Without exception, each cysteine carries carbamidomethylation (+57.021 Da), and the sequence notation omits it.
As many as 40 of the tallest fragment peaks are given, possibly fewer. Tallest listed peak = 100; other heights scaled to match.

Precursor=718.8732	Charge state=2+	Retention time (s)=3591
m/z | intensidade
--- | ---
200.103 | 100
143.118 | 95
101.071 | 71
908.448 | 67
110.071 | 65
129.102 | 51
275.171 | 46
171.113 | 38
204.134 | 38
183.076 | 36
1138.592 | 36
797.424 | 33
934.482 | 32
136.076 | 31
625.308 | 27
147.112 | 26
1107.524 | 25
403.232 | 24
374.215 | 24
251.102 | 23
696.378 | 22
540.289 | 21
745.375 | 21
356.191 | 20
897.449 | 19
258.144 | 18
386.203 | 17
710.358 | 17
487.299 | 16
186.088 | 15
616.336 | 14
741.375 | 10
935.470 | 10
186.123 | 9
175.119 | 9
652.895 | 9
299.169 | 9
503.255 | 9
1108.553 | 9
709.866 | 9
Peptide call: AVQGFHTGVHQAGK, probability 0.99
Mods: none
Explained intensity: 72%
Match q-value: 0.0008
Species: Homo sapiens
Peak annotations:
Q immonium: 101.071
H immonium: 110.071
y1-H2O: 129.102
a2: 143.118
y1: 147.112
b2: 171.113
int(QG): 186.088
y2-H2O: 186.123
int(QA): 200.103
y2: 204.134
y3-NH3: 258.144
y3: 275.171
b3: 299.169
b4: 356.191
y4-NH3: 386.203
y4: 403.232
b5: 503.255
y5: 540.289
y12-NH3++: 625.308
y7: 696.378
precursor-H2O++: 709.866
precursor-NH3++: 710.358
b7: 741.375
y8: 797.424
b9: 897.449
y9: 934.482

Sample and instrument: Species: Homo sapiens. Sample conditions: material: skin stratum corneum (tape strip); clinical group: normal skin. The enzyme used for digestion was trypsin. Instrument and fragmentation method: Q Exactive, HCD.